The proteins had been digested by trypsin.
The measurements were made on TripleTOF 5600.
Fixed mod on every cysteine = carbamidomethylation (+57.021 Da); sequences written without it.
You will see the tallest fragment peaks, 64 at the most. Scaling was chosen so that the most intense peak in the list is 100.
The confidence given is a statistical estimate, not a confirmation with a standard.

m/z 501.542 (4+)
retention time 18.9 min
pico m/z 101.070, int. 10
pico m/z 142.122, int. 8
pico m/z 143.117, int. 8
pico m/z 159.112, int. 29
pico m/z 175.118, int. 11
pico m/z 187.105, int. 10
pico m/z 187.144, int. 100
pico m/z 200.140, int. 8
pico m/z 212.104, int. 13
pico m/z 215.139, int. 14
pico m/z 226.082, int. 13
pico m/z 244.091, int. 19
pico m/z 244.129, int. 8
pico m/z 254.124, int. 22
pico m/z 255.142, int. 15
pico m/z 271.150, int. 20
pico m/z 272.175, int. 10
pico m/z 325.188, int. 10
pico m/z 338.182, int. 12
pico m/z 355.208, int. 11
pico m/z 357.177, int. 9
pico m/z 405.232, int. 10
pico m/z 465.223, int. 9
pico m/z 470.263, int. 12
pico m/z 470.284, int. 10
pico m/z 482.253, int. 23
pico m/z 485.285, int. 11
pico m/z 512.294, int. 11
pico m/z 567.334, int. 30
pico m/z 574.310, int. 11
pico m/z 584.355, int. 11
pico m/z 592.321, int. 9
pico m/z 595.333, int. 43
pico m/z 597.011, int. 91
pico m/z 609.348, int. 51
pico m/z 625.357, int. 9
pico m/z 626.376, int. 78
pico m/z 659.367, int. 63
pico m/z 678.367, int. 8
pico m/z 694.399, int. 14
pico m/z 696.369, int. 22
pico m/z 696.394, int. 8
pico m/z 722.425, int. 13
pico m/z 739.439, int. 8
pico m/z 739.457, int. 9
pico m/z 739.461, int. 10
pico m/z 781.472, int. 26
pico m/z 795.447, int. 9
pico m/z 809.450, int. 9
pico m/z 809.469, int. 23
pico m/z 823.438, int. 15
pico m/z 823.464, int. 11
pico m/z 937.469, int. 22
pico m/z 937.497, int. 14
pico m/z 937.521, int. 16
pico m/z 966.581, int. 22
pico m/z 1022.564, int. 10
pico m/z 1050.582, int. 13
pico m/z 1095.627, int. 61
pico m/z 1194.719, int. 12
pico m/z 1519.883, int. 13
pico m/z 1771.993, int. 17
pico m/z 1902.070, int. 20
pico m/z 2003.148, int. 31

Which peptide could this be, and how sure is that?
TINRPNLVENILPTRPR, near certain, 99%

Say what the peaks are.
175.118	y1
187.144	a2
212.104	int(PN)
215.139	b2
226.082	int(EN-H2O)
244.091	int(EN)
255.142	y2-NH3
271.150	int(NR)
272.175	y2
325.188	int(PNL)
355.208	int(PTR)
357.177	int(ENI)
405.232	b7²⁺
470.263	int(ENIL)
482.253	int(NRPN)
485.285	b4
512.294	y4-NH3
597.011	y15³⁺
609.348	y5-NH3
626.376	y5
678.367	b6-H2O
696.369	b6
722.425	y6-NH3
739.457	y6
781.472	a7
809.469	b7
966.581	y8
1095.627	y9
1194.719	y10
1771.993	y15-NH3
1902.070	y16
2003.148	p

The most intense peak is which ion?
The peak at m/z 187.144 is a2: the first 2 residues (TI), charge 1+, minus CO.

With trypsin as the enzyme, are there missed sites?
It has none.

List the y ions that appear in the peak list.
y1, y2, y5, y6, y8, y9, y10, y15 and y16.

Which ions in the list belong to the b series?
b2, b4, b6 and b7.